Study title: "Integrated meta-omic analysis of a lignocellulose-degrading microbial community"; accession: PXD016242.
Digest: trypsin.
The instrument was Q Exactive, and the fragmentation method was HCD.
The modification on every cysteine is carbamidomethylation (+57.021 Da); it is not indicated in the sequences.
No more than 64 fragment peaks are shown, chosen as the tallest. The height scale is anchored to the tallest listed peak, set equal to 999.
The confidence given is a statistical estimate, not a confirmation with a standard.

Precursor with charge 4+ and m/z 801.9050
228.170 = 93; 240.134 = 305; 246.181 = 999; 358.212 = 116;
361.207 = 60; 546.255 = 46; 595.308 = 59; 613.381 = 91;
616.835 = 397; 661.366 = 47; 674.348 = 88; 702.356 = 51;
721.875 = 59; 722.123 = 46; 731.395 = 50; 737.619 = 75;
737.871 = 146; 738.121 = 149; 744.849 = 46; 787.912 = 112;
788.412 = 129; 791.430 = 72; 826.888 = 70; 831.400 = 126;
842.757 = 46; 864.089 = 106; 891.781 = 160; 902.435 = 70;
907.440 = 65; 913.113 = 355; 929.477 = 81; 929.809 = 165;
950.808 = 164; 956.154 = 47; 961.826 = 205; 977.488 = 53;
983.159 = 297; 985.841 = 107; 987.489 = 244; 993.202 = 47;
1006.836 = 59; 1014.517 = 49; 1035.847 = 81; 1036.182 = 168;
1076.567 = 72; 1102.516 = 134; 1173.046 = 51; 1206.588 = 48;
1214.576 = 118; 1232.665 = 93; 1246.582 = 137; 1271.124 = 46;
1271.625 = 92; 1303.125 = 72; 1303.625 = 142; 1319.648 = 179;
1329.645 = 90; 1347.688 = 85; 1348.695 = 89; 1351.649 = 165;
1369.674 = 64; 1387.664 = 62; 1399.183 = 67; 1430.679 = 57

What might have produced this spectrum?
VSAPLFVRPETGM(ox)NDNLN(deam)GVERPVSFDVK
Estimated probability: 95%

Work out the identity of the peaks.
246.18 [y2]; 616.84 [y11^2]; 913.11 [y24^3]; 240.13 [b3-H2O]; 983.16 [y26^3]; 1036.18 [y28^3 13C]; 950.81 [y25^3]; 738.12 [y26^4 13C2]; 737.87 [y26^4 13C]; 788.41 [y14^2 13C]; 358.21 [internal PLF]; 787.91 [y14^2]; 864.09 [y23^3]; 1232.67 [y11]; 228.17 [y2-H2O]; 613.38 [internal PLFVR]; 1348.70 [y12 13C]; 674.35 [y12^2]; 1347.69 [y12]; 1035.85 [y28^3]; 737.62 [y26^4]; 791.43 [y7]; 1076.57 [y9]; 361.21 [y3]; 595.31 [y5]; 1006.84 [y27^3]; 546.26 [internal PVSFD]